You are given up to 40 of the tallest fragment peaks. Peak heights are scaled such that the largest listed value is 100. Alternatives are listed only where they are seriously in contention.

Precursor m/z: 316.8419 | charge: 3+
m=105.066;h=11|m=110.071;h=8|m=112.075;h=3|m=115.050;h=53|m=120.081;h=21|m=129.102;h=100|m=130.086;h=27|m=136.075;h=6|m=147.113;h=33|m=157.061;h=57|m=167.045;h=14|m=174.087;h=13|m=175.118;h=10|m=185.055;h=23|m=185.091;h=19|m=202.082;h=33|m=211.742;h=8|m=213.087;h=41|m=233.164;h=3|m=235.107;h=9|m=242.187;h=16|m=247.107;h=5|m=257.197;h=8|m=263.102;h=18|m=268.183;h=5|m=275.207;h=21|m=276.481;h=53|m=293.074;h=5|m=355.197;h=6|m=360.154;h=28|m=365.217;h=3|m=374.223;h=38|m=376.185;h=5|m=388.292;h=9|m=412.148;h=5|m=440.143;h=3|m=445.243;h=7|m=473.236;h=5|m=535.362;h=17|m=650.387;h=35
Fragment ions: 147.11 -> y1 | 275.21 -> y2 | 388.29 -> y3 | 535.36 -> y4 | 268.18 -> y4 2+ | 650.39 -> y5 | 374.22 -> y6 2+ | 202.08 -> b2 | 129.10 -> y1-H2O | 130.09 -> y1-NH3 | 257.20 -> y2-H2O | 365.22 -> y6-H2O 2+ | 185.06 -> b2-NH3 | 174.09 -> a2 | 360.15 -> internal PDF | 376.19 -> internal DFL | 473.24 -> internal PDFL | 120.08 -> imm F
Peptide candidates:
1. SNPDFLKK, probability 99%
Formula: C43H69N11O13
Calculated mass: 947.5076 Da
Matched intensity: 54%
Bonds covered: 6 of 7
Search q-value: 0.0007
Protein match: Myosin phosphatase Rho-interacting protein (Mprip, P97434)
Protein positions: 992-999
Protein's organism: Mus musculus
Observed mass: 947.504 Da
Residues whose order the peaks leave open: S1-N2

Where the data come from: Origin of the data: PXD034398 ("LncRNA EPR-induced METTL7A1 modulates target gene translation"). Organism: Mus musculus. The proteins were cleaved with trypsin. Source instrument: Q Exactive.